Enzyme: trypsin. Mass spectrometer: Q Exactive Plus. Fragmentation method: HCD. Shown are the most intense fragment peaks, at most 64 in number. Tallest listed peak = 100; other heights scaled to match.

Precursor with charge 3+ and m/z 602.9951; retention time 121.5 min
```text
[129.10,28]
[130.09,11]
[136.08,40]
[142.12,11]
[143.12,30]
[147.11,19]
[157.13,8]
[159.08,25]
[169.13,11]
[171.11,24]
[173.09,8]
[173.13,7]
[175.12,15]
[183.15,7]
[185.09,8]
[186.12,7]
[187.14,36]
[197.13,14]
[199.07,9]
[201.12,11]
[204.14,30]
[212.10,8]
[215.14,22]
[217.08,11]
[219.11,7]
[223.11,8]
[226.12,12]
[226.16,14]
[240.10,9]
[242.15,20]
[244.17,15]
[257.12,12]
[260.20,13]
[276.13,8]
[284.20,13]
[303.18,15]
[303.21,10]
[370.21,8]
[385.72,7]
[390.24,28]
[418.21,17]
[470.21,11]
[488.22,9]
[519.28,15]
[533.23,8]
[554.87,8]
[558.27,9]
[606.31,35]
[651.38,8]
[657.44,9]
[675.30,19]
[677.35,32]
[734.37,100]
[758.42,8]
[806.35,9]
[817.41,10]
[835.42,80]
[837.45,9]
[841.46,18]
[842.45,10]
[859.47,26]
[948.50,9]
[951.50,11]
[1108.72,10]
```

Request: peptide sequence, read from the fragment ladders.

Given a precursor m/z of 602.9951 and a charge of 3+, the neutral mass equals 1805.963 Da.

The y ladder begins at 19.018 (water plus a proton) and is read from the C-terminus:
y1 147.11: +128.09 = K
y2 204.14: +57.03 = G
y3 303.21: +99.07 = V
y4 390.24: +87.03 = S
y5 519.28: +129.04 = E
y6 606.31: +87.03 = S
y7 677.35: +71.04 = A
y8 734.37: +57.02 = G
y9 835.42: +101.05 = T
y10 948.50: +113.08 = L/I
The last y ion falls 858.47 short of MH+, which corresponds to an unresolved gap

With a proton (1.007) as the starting point, the b ladder from the N-terminus reads:
b2 171.11: +170.10 = a gap consistent with A + V, or G + L/I
b3 284.20: +113.09 = L/I
b(n) 859.47: +575.27 = an unresolved gap

These singly charged ions give only part of the sequence: [170.10 Da]L[575.27 Da]LTGASESVGK. Mass does not tell L from I, so L stands for either.

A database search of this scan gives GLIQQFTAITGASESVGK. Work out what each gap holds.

- GL: calculated 170.106, observed 170.10
- QQFTA: calculated 575.270, observed 575.27
Peptide mass: 1805.952 Da (calculated).

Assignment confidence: high
Fragment assignments:
734.37,y8
835.42,y9
187.14,internal IT-CO
606.31,y6
677.35,y7
204.14,y2
143.12,a2
390.24,y4
129.10,y1-H2O
859.47,b8
159.08,internal TG
171.11,b2
215.14,internal IT
242.15,internal IQ
147.11,y1
841.46,b8-H2O
418.21,y9 2+
519.28,y5
197.13,internal IT-H2O
284.20,b3
257.12,internal QQ
130.09,y1-NH3
217.08,internal SE
303.21,y3
817.41,y9-H2O
948.50,y10
199.07,internal SE-H2O
370.21,internal IQQ
173.09,internal TA
276.13,internal QF
186.12,y2-H2O